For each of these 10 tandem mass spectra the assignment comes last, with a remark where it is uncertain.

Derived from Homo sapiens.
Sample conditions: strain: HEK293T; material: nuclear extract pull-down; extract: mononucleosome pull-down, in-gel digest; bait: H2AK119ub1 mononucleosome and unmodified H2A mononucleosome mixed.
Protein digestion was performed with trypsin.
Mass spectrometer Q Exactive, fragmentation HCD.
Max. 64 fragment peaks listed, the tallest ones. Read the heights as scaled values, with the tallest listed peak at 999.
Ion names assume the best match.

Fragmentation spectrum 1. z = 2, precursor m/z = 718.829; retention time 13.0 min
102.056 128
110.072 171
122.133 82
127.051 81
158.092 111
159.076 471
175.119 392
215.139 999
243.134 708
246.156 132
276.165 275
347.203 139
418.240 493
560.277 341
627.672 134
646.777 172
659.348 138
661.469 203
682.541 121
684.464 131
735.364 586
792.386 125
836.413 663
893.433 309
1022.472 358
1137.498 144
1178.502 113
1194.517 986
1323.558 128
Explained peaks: 102.056 [imm E], 158.092 [y1-NH3], 175.119 [y1], 215.139 [a2], 243.134 [b2], 276.165 [y2], 347.203 [y3], 418.240 [y4], 735.364 [y7], 836.413 [y8], 1022.472 [y9], 1137.498 [y10], 1194.517 [y11], 1323.558 [y12]
Assignment: IEGDE(cam)TSTEAATR
ID confidence: 60%
Not ruled out: IEGDETSTE(cam)AATR - 10%
Too few site-determining ions to place the modification firmly.

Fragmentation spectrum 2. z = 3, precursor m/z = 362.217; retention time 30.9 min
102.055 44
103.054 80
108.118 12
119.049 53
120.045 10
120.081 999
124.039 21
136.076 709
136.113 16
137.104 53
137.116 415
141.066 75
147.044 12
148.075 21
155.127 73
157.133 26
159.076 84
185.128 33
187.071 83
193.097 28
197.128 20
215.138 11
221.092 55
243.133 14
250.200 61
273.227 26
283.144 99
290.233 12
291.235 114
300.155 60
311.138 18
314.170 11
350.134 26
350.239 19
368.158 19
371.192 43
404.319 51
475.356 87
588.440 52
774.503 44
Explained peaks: 102.055 [imm E], 120.081 [imm F], 136.076 [imm Y], 137.116 [y1-H2O], 155.127 [y1], 157.133 [int LA-CO], 159.076 [int GE-CO], 185.128 [int LA], 187.071 [int GE], 193.097 [int YG-CO], 215.138 [int EL-CO], 221.092 [int YG], 243.133 [int EL], 250.200 [int LK(+8)], 273.227 [y2-H2O], 283.144 [a2], 291.235 [y2], 300.155 [int GEL], 311.138 [b2], 314.170 [int ELA], 350.134 [int YGE], 350.239 [y6-H2O 2+], 368.158 [b3], 371.192 [int GELA], 404.319 [y3], 475.356 [y4], 588.440 [y5], 774.503 [y7]
Assignment: FYGELALK(+8)K(+8)
ID confidence: 99%
Not ruled out: nothing close

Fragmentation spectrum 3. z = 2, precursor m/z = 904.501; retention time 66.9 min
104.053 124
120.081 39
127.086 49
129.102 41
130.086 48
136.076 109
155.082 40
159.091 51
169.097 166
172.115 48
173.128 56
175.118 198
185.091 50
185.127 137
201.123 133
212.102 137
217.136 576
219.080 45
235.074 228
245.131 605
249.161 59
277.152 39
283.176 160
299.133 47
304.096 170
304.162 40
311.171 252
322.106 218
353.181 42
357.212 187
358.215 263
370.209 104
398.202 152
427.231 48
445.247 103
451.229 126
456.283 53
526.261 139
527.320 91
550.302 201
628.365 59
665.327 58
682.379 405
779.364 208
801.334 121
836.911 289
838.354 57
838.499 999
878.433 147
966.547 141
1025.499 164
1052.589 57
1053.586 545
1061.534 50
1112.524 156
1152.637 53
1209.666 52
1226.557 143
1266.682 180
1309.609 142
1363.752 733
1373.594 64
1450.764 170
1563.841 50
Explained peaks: 104.053 [imm M], 127.086 [int PG-CO], 155.082 [int PG], 173.128 [int LS-CO], 185.091 [int SP], 185.127 [y1], 201.123 [int LS], 212.102 [int PGG], 217.136 [a2], 245.131 [b2], 299.133 [int SPGG], 311.171 [int PGGV], 358.215 [b3], 398.202 [int PGGVS], 427.231 [b4-H2O], 445.247 [b4], 456.283 [y4], 526.261 [int PGGVSQ], 527.320 [y5], 628.365 [y6], 682.379 [y14 2+], 838.499 [y8], 966.547 [y9], 1053.586 [y10], 1209.666 [y12], 1266.682 [y13], 1363.752 [y14], 1450.764 [y15]
Assignment: MLLSPGGVSQPLTASLAR(+10)
ID confidence: 99%
Not ruled out: nothing close

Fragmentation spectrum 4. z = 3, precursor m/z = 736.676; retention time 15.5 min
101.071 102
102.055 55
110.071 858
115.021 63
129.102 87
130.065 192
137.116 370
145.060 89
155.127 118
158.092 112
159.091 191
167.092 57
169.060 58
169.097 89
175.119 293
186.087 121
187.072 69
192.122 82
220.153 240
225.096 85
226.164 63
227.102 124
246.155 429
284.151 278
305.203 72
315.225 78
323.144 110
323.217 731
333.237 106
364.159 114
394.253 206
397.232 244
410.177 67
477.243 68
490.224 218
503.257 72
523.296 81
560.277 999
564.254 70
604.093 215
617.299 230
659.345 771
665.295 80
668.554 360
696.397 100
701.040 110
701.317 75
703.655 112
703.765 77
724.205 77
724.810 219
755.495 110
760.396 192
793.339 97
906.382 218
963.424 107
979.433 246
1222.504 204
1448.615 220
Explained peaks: 102.055 [imm E], 110.071 [imm H], 137.116 [y1-H2O], 155.127 [y1], 220.153 [b2-CH4SO], 226.164 [y2], 284.151 [b2], 305.203 [y3-H2O], 323.217 [y3], 333.237 [b3-CH4SO], 364.159 [int PEH], 394.253 [y4], 397.232 [b3], 477.243 [int LPEH], 490.224 [y9 2+], 523.296 [y5], 724.810 [y14 2+], 760.396 [b6], 793.339 [y15 2+], 906.382 [y17 2+], 979.433 [y9], 1448.615 [y14]
Assignment: M(ox)K(+8)LPEHPEGGEPEDDEAPAK(+8)
ID confidence: 99%
Not ruled out: nothing close

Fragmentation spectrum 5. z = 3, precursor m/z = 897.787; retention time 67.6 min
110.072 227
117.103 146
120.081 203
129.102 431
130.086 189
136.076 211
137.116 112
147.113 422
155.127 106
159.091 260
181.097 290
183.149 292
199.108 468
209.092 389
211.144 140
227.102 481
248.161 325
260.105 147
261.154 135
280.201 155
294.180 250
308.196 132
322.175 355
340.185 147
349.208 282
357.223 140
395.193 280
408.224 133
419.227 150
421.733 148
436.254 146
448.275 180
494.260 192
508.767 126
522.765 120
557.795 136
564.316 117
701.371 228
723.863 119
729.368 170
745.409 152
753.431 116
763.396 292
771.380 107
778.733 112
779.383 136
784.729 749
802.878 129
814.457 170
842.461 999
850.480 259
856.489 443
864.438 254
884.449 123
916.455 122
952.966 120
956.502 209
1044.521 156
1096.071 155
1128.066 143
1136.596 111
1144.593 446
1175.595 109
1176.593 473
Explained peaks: -
Assignment: no reliable match

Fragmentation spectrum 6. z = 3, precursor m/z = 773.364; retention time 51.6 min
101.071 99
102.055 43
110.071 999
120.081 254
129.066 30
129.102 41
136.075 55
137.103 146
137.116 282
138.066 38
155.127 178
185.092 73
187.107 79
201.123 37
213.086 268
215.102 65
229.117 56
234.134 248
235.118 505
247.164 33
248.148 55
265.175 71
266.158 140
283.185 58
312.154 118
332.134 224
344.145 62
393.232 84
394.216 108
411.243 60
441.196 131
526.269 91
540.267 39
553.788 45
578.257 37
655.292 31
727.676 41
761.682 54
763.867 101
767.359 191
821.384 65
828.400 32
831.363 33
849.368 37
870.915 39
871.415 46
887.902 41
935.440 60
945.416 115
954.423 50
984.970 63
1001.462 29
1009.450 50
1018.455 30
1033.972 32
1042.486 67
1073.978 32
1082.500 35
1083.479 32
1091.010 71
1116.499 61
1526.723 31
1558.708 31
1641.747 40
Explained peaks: 101.071 [imm Q], 102.055 [imm E], 110.071 [imm H], 120.081 [imm F], 137.116 [y1-H2O], 155.127 [y1], 185.092 [int PD-CO], 187.107 [int DV-CO], 201.123 [int VE-CO], 213.086 [int PD], 215.102 [int DV], 229.117 [int VE], 235.118 [b2], 265.175 [y2-H2O], 266.158 [y2-NH3], 283.185 [y2], 312.154 [int PDV], 332.134 [b3-H2O], 344.145 [int DVE], 393.232 [y3-H2O], 394.216 [y3-NH3], 411.243 [y3], 441.196 [int PDVE], 526.269 [y4], 540.267 [int PDVEV], 553.788 [y8 2+], 578.257 [b5], 655.292 [int PDVEVD], 727.676 [y18 3+], 763.867 [y12 2+], 767.359 [p-H2O 3+], 821.384 [y13 2+], 831.363 [b8-H2O], 849.368 [b8], 870.915 [y14 2+], 871.415 [y14 2+ isotope], 887.902 [b15-H2O 2+], 935.440 [y15 2+], 945.416 [b16-H2O 2+], 954.423 [b16 2+], 984.970 [y16 2+], 1009.450 [b17-H2O 2+], 1018.455 [b17 2+], 1033.972 [y17-NH3 2+], 1042.486 [y17 2+], 1073.978 [b18-NH3 2+], 1083.479 [b10], 1091.010 [y18 2+], 1526.723 [y12], 1641.747 [y13]
Assignment: HPDVEVDGFSELR(+10)WDDQQK(+8)
ID confidence: 99%
Not ruled out: nothing close

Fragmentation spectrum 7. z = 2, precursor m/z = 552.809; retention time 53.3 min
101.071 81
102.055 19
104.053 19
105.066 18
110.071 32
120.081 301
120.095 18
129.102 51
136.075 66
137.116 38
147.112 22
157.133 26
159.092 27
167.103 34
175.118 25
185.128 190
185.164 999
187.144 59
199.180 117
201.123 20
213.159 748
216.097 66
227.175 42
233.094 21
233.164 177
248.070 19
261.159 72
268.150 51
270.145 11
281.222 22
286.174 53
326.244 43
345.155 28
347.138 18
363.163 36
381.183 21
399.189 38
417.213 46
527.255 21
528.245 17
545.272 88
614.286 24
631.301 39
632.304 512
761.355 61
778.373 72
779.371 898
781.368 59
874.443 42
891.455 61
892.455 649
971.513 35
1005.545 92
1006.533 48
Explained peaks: 101.071 [imm Q], 104.053 [imm M], 120.081 [imm F], 185.128 [y1], 185.164 [a2], 199.180 [int LI-CO], 213.159 [b2], 216.097 [int SQ], 227.175 [int LI], 233.094 [int MT], 233.164 [int IF-CO], 261.159 [int IF], 286.174 [y2], 326.244 [b3], 345.155 [int FSQ-H2O], 347.138 [int SQM], 363.163 [int FSQ], 381.183 [y6-H2O 2+], 417.213 [y3], 528.245 [y4-NH3], 545.272 [y4], 632.304 [y5], 761.355 [y6-H2O], 779.371 [y6], 874.443 [y7-H2O], 892.455 [y7], 1005.545 [y8]
Assignment: VLIFSQMTR(+10)
ID confidence: 99%
Not ruled out: nothing close

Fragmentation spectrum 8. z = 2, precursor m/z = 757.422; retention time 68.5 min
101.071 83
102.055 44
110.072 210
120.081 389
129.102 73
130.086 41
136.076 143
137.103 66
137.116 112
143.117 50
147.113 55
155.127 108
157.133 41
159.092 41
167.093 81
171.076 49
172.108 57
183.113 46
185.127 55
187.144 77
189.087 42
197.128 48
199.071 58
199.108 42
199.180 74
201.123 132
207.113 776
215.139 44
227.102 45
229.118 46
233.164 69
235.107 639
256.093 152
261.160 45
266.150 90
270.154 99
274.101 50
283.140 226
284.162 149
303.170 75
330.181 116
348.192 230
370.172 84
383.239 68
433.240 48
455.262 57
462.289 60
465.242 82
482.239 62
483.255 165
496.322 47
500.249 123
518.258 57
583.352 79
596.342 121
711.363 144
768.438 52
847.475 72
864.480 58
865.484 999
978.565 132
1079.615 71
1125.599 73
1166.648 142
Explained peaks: 101.071 [imm Q], 120.081 [imm F], 137.116 [y1-H2O], 155.127 [y1], 171.076 [int ST-H2O], 183.113 [int LS-H2O], 187.144 [int TL-CO], 189.087 [int ST], 197.128 [int TL-H2O], 201.123 [int LS], 207.113 [a2], 215.139 [int TL], 229.118 [int ID], 233.164 [int FL-CO], 235.107 [b2], 261.160 [int FL], 270.154 [y2], 283.140 [int PGQ], 330.181 [b3-H2O], 348.192 [b3], 370.172 [int PGQS], 383.239 [y3], 433.240 [y8 2+], 483.255 [int PGQSL], 496.322 [y4], 518.258 [b5-H2O], 583.352 [y5], 596.342 [int PGQSLI], 768.438 [y7], 847.475 [y8-H2O], 865.484 [y8], 978.565 [y9], 1079.615 [y10], 1166.648 [y11]
Assignment: SFLSTLPGQSLIDK(+8)
ID confidence: 99%
Not ruled out: nothing close

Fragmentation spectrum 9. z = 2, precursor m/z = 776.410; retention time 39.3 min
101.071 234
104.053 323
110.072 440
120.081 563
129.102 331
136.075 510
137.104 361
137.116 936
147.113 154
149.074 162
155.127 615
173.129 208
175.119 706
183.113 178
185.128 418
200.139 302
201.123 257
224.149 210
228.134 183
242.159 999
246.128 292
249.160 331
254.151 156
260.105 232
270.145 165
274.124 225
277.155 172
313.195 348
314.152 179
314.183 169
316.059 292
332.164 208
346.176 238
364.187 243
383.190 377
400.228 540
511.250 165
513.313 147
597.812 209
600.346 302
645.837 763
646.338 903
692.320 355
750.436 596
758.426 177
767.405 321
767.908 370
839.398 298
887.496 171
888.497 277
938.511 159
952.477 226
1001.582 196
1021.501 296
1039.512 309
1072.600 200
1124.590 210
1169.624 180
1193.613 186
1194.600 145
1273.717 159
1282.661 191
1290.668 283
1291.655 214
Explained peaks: 120.081 [imm F], 137.116 [y1-H2O], 155.127 [y1], 224.149 [y2-H2O], 242.159 [y2], 313.195 [y3], 383.190 [b3], 400.228 [y4], 511.250 [b9-H2O 2+], 513.313 [y5], 600.346 [y6], 692.320 [b6], 767.405 [p-H2O 2+], 767.908 [p-NH3 2+], 839.398 [b7], 952.477 [b8], 1021.501 [b9-H2O], 1039.512 [b9], 1169.624 [y11]
Assignment: ESR(+10)PPDFISISASK(+8)
ID confidence: 99%
Not ruled out: nothing close

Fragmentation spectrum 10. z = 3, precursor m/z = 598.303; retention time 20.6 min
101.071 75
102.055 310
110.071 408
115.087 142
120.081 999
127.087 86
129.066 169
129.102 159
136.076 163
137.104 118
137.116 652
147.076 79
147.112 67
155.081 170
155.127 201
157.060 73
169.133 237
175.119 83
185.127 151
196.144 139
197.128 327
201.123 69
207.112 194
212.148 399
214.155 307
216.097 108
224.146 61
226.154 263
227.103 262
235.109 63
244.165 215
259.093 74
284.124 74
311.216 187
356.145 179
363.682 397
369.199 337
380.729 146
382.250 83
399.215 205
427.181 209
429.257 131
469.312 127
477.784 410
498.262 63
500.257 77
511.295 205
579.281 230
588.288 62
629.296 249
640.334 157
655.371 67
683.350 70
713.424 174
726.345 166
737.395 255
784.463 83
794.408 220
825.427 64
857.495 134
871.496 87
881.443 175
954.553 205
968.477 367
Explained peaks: 102.055 [imm E], 120.081 [imm F], 137.116 [y1-H2O], 155.127 [y1], 207.112 [a2], 212.148 [y2], 235.109 [b2], 284.124 [int GPE], 311.216 [y3], 356.145 [int EEP], 363.682 [b6 2+], 369.199 [y7 2+], 382.250 [y4], 427.181 [int PEEA], 500.257 [b4], 511.295 [y5], 629.296 [b5], 640.334 [y6], 726.345 [b6], 737.395 [y7], 794.408 [y8], 825.427 [b7], 881.443 [y9], 968.477 [y10]
Assignment: FSK(+8)EEPVSSGPEEAVGK(+8)
ID confidence: 99%
Not ruled out: nothing close